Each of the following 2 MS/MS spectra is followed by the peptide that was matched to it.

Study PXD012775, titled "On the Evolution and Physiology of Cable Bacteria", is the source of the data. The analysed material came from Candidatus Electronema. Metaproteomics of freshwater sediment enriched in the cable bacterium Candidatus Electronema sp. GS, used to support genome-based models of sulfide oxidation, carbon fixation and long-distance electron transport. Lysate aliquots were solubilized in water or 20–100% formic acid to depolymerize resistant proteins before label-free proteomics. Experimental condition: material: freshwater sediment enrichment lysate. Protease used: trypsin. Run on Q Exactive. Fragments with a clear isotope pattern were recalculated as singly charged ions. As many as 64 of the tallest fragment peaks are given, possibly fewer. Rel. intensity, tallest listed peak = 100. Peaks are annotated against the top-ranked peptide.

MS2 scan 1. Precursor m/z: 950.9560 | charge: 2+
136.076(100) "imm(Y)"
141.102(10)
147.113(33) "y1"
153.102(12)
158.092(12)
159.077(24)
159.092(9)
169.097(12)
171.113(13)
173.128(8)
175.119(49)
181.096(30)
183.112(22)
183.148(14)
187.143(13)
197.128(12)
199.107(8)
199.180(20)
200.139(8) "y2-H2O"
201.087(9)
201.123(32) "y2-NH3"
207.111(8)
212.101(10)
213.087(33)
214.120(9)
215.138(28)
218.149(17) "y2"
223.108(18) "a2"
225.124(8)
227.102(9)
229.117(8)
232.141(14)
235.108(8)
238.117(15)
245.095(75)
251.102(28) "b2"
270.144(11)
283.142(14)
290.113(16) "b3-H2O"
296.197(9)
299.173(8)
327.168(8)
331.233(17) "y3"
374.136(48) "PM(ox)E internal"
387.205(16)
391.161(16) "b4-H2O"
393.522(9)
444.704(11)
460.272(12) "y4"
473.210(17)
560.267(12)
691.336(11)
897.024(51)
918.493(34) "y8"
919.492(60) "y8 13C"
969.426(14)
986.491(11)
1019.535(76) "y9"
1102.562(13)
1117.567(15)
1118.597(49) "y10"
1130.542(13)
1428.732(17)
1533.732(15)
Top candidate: YSGTPM(ox)EVTPDFVELAK isolated at M+1
Certainty: secure, 99%
Other contenders: none found
Calculated monoisotopic mass: 1898.8972 Da
Source protein: Acetolactate synthase (CDV28_11019, A0A521G2R3)

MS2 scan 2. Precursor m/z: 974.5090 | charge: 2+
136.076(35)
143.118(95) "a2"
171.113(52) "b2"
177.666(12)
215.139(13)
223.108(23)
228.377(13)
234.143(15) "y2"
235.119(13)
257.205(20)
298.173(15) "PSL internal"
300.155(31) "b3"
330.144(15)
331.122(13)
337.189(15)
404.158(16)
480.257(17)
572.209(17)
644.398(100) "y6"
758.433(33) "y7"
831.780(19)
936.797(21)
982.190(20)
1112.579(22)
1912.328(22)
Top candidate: GIELGM(ox)VDGVTTNPSLISK isolated at M+1
Certainty: probable, 90%
Other contenders: none found
Calculated monoisotopic mass: 1946.0030 Da
Source protein: Probable transaldolase (tal, A0A521G409)